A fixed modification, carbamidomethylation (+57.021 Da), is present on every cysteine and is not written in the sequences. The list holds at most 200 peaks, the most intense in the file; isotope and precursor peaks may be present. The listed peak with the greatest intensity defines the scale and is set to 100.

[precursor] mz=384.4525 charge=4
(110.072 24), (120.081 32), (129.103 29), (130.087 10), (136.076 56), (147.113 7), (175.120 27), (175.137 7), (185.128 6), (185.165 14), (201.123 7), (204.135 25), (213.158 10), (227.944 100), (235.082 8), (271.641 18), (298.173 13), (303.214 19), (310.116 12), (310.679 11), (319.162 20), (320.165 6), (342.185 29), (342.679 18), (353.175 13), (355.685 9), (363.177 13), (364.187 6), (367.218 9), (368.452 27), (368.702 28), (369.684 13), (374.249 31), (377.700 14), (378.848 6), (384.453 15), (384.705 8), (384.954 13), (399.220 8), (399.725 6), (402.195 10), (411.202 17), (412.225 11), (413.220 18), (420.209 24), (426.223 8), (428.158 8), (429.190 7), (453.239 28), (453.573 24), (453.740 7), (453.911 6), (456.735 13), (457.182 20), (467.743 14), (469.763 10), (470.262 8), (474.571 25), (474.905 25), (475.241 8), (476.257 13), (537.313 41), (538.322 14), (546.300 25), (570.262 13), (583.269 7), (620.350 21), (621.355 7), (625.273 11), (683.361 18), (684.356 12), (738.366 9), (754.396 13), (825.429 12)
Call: LD[Dehydrated]HKFDLM[Oxidation]YAKR, 75%; LDHKFD[Dehydrated]LM[Oxidation]YAKR, 10%
The peaks do not settle the modification site.
Neutral mass: 1533.781 Da
Fragment assignments under the best match: 175.12 [y(1)]; 303.21 [y(2)]; 374.25 [y(3)]; 537.31 [y(4)]; 684.36 [y(5)]; 342.68 [y(5)^2+]; 399.22 [y(6)^2+]; 456.74 [y(7)^2+]; 474.57 [y(11)^3+]; 476.26 [b(4)]; 738.37 [b(6)]; 369.68 [b(6)^2+]; 426.22 [b(7)^2+]; 620.35 [y(5)-CH4SO]; 310.68 [y(5)-CH4SO^2+]; 368.45 [precursor-CH4SO^4+]; 384.45 [precursor^4+]; 363.18 [internal D[Dehydrated]HK]; 110.07 [immonium H]; 120.08 [immonium F]; 136.08 [immonium Y]; 368.70 [precursor-CH4SO^4+ iso1]; 384.71 [precursor^4+ iso1]; 384.95 [precursor^4+ iso2]; 399.73 [y(6)^2+ iso1]; 474.91 [y(11)^3+ iso1]; 475.24 [y(11)^3+ iso2]; 538.32 [y(4) iso1]; 621.36 [y(5)-CH4SO iso1]

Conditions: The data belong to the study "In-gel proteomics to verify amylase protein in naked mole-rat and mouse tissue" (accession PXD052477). Species in the dataset: Mus musculus and Heterocephalus glaber. Tissue homogenized in RIPA, SDS-PAGE, gel bands (22-65 kDa) excised, reduced, alkylated, trypsin digested, StageTip cleanup; nanoLC C18 on Orbitrap Exploris 480 with FAIMS (-40/-60 V), DDA top 12. Sample conditions: extract: in-gel tryptic digest. For digestion, trypsin was used. Instrument: Orbitrap Exploris 480, HCD.